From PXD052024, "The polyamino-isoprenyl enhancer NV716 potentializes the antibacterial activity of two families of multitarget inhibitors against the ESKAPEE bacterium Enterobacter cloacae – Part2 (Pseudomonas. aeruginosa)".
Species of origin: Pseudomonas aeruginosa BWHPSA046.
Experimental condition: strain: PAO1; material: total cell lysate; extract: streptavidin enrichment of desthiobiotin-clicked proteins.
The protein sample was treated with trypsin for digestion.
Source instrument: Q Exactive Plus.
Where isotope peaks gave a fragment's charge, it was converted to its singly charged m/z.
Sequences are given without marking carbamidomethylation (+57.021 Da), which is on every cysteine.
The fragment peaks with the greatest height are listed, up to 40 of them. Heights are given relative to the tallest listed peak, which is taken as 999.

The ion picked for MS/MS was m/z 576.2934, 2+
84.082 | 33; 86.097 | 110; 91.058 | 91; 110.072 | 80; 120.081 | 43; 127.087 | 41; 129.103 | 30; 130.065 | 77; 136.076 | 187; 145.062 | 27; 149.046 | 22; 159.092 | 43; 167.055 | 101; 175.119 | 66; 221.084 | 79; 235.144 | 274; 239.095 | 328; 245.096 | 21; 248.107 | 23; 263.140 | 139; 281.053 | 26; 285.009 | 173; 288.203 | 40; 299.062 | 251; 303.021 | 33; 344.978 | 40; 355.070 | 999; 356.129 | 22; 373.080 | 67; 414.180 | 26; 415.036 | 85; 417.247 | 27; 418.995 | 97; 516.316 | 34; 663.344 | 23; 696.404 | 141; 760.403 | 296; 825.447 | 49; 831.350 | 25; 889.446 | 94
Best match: YVEPM[+15.9949]VELR - 99%
Modified residues: oxidation on M5 | Formula: C51H82N12O16S | Intensity explained: 34% | Bond coverage: 7 of 8 | Precursor neutral mass: 1150.572 Da
Identified fragments:
175.119 y_1
288.203 y_2
417.247 y_3
516.316 y_4
663.344 y_5
760.403 y_6
889.446 y_7
263.140 b_2
696.404 y_6-CH4SO
825.447 y_7-CH4SO
235.144 a_2
86.097 imm. L/I
136.076 imm. Y